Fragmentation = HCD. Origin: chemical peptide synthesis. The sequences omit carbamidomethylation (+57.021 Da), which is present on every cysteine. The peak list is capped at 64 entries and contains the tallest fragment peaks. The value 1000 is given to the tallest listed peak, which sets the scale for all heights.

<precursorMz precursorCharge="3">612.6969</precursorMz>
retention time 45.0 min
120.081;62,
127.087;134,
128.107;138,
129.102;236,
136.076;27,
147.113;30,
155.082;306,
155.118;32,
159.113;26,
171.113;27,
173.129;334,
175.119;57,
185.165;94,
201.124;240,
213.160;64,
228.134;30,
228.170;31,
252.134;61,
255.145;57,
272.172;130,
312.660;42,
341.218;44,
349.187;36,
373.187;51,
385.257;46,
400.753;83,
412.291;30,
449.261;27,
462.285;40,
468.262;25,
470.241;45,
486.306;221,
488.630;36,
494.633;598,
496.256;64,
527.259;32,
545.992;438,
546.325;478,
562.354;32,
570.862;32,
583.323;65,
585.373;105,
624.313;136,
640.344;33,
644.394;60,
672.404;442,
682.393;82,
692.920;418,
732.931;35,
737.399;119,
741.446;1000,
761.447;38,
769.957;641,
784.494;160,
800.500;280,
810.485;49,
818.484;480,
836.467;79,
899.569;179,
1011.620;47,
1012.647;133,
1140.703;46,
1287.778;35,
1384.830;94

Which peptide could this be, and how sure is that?
VTPGPPFQIVKSVTIPR 0.99

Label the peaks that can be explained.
[(120.081, "immonium F"), (127.087, "internal-PG-CO"), (155.082, "internal-PG"), (173.129, "a2"), (175.119, "y1"), (185.165, "internal-IV-CO"), (201.124, "b2"), (213.160, "internal-IV"), (228.170, "internal-VK"), (252.134, "internal-PGP"), (255.145, "y2-NH3"), (272.172, "y2"), (341.218, "internal-QIV"), (349.187, "internal-PGPP"), (373.187, "internal-PFQ"), (385.257, "y3"), (400.753, "y7++"), (470.241, "internal-PPFQ"), (486.306, "y4"), (496.256, "internal-PGPPF"), (545.992, "y15+++"), (546.325, "y15+++ 13C"), (570.862, "y10++"), (583.323, "internal-PPFQI"), (585.373, "y5"), (624.313, "internal-PGPPFQ"), (644.394, "y11++"), (672.404, "y6"), (682.393, "internal-PPFQIV"), (692.920, "y12++"), (732.931, "y13-NH3++"), (741.446, "y13++"), (761.447, "y14-NH3++"), (769.957, "y14++"), (800.500, "y7"), (818.484, "y15++"), (899.569, "y8"), (1012.647, "y9"), (1140.703, "y10"), (1287.778, "y11"), (1384.830, "y12")]